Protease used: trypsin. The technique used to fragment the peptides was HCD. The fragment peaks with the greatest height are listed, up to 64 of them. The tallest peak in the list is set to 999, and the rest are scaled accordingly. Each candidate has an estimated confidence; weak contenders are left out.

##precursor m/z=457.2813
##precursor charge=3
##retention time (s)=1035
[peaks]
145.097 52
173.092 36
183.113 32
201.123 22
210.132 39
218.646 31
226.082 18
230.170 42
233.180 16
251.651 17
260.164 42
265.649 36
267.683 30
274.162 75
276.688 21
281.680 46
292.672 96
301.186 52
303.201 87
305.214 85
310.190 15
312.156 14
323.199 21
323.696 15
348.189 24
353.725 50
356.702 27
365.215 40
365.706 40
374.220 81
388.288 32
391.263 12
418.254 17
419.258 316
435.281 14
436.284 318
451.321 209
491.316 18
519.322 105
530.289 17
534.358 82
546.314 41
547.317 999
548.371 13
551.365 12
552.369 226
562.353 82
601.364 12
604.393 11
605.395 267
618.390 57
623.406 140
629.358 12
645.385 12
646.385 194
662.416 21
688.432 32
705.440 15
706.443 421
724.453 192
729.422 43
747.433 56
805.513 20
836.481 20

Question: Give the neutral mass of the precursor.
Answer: A neutral mass of 1368.822 Da follows from (m/z − 1.00728) × 3.

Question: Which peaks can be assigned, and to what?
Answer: y1 at 451.321; y2 at 552.369; y2++ at 276.688; y3 at 623.406; y4 at 724.453; b1 at 419.258; b2 at 547.317; b3 at 646.385; b4 at 747.433; y2-H2O at 534.358; y2-H2O++ at 267.683; y3-H2O at 605.395; y3-H2O++ at 303.201; y4-H2O at 706.443; y4-H2O++ at 353.725; y5-H2O at 805.513; b2-NH3 at 530.289; b3-NH3 at 629.358; b4-H2O at 729.422; a1 at 391.263; a2 at 519.322; a3 at 618.390; internal TA-CO at 145.097; internal TA at 173.092; internal VT-H2O at 183.113; internal VT at 201.123; cleaved tag at 305.214

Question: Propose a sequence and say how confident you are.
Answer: [TMTpro]-NQVTATK[TMTpro], firm

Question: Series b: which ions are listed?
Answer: b1, b2, b3 and b4.

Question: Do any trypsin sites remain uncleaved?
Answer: Zero missed sites.

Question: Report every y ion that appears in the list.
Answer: y1, y2, y3 and y4.

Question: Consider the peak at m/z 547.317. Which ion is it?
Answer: The signal at m/z 547.317 is annotated b2: the first 2 residues (NQ), charge 1+.